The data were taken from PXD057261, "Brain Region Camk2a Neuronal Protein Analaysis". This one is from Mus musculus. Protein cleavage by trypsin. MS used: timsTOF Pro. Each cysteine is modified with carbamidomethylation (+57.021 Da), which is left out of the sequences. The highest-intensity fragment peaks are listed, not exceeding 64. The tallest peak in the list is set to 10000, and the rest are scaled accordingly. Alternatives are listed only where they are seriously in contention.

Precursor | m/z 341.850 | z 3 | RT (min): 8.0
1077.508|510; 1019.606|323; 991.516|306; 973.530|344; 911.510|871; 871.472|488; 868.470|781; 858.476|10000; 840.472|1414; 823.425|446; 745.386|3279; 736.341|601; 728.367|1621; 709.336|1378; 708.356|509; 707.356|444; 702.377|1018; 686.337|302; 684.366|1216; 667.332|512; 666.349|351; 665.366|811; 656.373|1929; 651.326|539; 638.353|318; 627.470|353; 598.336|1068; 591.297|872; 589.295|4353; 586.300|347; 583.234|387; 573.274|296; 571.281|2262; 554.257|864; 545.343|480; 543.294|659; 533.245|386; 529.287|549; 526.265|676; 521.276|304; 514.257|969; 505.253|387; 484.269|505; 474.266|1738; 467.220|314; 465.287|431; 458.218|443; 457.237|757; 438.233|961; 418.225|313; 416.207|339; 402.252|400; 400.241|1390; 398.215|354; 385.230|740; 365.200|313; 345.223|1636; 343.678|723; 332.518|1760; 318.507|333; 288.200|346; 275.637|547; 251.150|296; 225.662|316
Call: [Formyl]-HLRDEGLR - good, 85%
Mods: formylation on the N-terminus; Molecular formula: C42H70N16O14; Theoretical neutral mass: 1022.5257 Da; Share of listed intensity explained: 51%; Bonds covered: 6 of 7; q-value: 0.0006; Protein match: Vesicle-associated membrane protein-associated protein A (Vapa, Q9WV55); Measured neutral mass: 1022.528 Da; Order not shown by the fragments: L7-R8
Marked peaks: 858.476 y7 | 589.295 y5 | 745.386 y6 | 571.281 y5-H2O | 474.266 y4 | 345.223 y3 | 728.367 y6-NH3 | 840.472 y7-H2O | 514.257 internal-LRDE | 457.237 y4-NH3 | 736.341 b6 | 275.637 b4^2+ | 533.245 b4-NH3 | 288.200 y2 | 416.207 b7-H2O^2+ | 418.225 b3-NH3 | 251.150 a2